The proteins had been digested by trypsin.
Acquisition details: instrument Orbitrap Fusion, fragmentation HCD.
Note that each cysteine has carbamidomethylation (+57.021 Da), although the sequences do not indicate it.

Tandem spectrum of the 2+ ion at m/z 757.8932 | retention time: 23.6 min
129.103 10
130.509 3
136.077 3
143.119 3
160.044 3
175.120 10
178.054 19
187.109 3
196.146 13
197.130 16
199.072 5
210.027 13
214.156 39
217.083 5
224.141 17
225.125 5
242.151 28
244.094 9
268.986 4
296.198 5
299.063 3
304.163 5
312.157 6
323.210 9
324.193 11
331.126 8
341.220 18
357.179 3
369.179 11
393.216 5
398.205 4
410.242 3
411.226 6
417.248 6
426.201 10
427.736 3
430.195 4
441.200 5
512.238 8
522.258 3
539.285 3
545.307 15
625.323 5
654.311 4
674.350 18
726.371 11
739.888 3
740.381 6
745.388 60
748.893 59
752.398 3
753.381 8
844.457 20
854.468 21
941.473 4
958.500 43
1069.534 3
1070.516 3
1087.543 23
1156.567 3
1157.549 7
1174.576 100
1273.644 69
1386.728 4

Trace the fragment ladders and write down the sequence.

Since the precursor at m/z 757.8932 has charge 2+, its neutral mass is 1513.772 Da.

Beginning at water plus a proton (19.018), read the y ions from the C-terminus:
y1 175.120: +156.102 = R
y2 304.163: +129.043 = E
y3 417.248: +113.085 = L/I
y4 545.307: +128.059 = Q
y5 674.350: +129.043 = E
y6 745.388: +71.038 = A
y7 844.457: +99.069 = V
y8 958.500: +114.043 = N
y9 1087.543: +129.043 = E
y10 1174.576: +87.033 = S
y11 1273.644: +99.068 = V
y12 1386.728: +113.084 = L/I
Spacing between the final y ion and MH+: 128.05 = Q

The b ladder begins at 1.007 (a proton) and is read from the N-terminus:
b2 242.151: +241.144 = a mass that would fit L/I + Q
b3 341.220: +99.069 = V

It matches QLVSENVAEQLER, which is 1513.774 Da by calculation. The masses do not tell L from I, so that choice is not read from the ladders.

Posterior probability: 99%
Ions assigned: 175.120 y1 | 304.163 y2 | 417.248 y3 | 545.307 y4 | 674.350 y5 | 745.388 y6 | 844.457 y7 | 958.500 y8 | 1087.543 y9 | 1174.576 y10 | 1273.644 y11 | 1386.728 y12 | 242.151 b2 | 341.220 b3 | 941.473 y8-NH3 | 1069.534 y9-H2O | 1070.516 y9-NH3 | 1156.567 y10-H2O | 1157.549 y10-NH3 | 224.141 b2-H2O | 225.125 b2-NH3 | 323.210 b3-H2O | 324.193 b3-NH3 | 410.242 b4-H2O | 411.226 b4-NH3 | 539.285 b5-H2O | 654.311 b6-NH3 | 752.398 b7-H2O | 753.381 b7-NH3 | 214.156 a2 | 748.893 parent-H2O++ | 187.109 int VS | 199.072 int SE-H2O | 217.083 int SE | 244.094 int EN | 331.126 int SEN | 430.195 int VSEN